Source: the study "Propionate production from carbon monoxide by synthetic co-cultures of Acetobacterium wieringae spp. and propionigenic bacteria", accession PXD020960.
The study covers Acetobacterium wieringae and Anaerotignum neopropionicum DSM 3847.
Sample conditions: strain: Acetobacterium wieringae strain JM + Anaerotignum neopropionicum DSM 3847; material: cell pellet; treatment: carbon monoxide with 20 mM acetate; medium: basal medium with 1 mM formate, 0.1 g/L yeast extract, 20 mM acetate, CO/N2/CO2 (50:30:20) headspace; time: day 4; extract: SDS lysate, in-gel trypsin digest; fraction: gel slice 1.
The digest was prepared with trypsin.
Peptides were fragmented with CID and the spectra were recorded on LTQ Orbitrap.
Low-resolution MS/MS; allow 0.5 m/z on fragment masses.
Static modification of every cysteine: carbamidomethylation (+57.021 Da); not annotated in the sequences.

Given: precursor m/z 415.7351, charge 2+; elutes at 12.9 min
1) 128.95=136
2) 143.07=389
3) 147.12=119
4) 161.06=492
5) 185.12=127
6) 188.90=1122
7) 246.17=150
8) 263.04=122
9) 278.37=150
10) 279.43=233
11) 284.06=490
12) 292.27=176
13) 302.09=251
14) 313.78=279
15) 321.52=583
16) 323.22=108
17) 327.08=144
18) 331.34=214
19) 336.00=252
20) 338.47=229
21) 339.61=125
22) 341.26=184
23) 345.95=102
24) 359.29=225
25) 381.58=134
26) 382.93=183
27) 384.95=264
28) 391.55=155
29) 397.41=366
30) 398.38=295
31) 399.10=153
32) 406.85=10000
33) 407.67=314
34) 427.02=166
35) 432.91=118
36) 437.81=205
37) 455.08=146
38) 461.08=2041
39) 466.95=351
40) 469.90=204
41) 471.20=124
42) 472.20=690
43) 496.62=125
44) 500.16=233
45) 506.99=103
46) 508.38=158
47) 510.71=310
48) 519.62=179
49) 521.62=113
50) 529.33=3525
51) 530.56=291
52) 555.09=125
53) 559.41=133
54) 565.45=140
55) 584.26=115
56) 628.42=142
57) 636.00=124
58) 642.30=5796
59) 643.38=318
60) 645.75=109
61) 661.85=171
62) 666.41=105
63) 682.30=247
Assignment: STIGPVEK
How sure: 0.99
PTMs: none | Molecular formula: C36H63N9O13 | Error: +1.3 ppm | Explained intensity: 65% | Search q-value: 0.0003 | Residues the ladder does not order: S1-T2, P5-K8
Interpreted peaks:
a2+ 161.06
b2+ 188.90
b3-H2O+ 284.06
b3+ 302.09
p-H2O++ 406.85
y4+ 472.20
y5+ 529.33
y6+ 642.30
y6+ 13C 643.38